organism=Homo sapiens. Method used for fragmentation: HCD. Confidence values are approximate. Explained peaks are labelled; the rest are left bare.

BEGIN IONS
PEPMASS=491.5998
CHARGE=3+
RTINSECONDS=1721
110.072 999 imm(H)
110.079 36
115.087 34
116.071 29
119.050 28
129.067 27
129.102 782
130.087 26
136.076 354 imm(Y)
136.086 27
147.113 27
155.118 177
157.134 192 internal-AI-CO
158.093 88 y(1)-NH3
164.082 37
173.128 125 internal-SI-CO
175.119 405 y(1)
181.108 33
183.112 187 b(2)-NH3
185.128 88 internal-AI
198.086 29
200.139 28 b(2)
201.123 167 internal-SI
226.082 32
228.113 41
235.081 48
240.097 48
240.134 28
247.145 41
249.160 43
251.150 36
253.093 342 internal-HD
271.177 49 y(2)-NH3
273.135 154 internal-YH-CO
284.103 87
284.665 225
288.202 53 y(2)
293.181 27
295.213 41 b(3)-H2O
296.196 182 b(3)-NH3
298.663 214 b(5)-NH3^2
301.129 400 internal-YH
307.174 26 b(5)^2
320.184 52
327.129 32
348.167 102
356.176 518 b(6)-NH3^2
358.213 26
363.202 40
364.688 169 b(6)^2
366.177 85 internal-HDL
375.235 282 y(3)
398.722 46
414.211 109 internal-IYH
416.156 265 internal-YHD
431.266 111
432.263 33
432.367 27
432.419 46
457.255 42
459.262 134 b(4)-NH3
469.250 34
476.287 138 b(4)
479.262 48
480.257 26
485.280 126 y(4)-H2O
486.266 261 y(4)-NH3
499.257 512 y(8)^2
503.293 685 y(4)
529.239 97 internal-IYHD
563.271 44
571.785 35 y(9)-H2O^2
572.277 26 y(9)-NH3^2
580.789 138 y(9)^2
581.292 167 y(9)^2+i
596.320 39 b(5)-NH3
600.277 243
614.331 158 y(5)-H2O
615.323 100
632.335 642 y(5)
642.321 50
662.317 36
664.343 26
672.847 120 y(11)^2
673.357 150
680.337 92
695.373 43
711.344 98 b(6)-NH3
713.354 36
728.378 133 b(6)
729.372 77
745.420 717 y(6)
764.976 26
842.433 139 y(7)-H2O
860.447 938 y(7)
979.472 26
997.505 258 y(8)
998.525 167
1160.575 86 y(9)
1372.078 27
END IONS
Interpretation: KAIYHDLEQSIR (firm, 99%)
Modifications: none
Error: -0.5 ppm
Explained intensity: 75%
Protein: Protein kinase C and casein kinase substrate in neurons protein 2 (PACSIN2, Q9UNF0)
Species: Homo sapiens